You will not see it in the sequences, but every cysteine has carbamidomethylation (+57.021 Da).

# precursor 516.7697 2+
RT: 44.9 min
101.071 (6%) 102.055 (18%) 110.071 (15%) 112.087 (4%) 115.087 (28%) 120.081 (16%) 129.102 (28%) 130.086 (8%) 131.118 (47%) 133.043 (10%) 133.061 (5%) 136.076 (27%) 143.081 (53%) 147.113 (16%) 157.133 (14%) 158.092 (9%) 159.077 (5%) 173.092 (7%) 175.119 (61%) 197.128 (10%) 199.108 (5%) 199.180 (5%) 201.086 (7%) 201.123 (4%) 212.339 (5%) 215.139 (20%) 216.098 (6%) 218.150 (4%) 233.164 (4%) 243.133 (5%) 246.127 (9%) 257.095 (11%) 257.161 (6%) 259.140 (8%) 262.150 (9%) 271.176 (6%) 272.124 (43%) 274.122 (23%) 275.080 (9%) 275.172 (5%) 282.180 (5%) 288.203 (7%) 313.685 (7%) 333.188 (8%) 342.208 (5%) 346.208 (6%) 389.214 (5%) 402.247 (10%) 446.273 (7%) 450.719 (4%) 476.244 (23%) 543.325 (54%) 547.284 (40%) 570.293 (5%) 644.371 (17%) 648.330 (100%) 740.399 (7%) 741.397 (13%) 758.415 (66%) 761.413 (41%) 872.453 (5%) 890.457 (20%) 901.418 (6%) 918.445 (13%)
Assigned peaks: 175.119 [y1 +R] | 389.214 [y3 +VD] | 476.244 [y4 +S] | 547.284 [y5 +A] | 648.330 [y6 +T] | 761.413 [y7 +I] | 890.457 [y8 +E] | 143.081 [b2 +AA] | 272.124 [b3 +E] | 158.092 [y1-NH3] | 872.453 [y8-H2O] | 115.087 [a2] | 159.077 [AS internal] | 173.092 [TA internal] | 197.128 [IT-H2O internal] | 201.086 [AE internal] | 215.139 [IT internal] | 243.133 [EI internal] | 102.055 [immonium E] | 112.087 [immonium R-NH3]
Top candidate: AAEITASVDR - secure, 99%
PTMs: none | Formula: C42H73N13O17 | Precursor mass error: +0.1 ppm | Share of listed intensity explained: 48% | Backbone bonds with an ion: 7 of 9 | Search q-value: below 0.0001 | Protein: Tetraspanin-11 (Tspan11, Q9D1D1)

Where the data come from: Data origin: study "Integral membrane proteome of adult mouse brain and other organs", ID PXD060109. Species of origin: Mus musculus. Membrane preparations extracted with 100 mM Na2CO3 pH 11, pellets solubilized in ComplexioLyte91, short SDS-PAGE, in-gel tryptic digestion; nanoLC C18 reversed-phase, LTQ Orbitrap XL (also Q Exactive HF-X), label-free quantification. Recorded for this sample: genotype: wild type; material: lung; extract: integral membrane fraction (carbonate-extracted); time: adult. Proteins were digested with trypsin.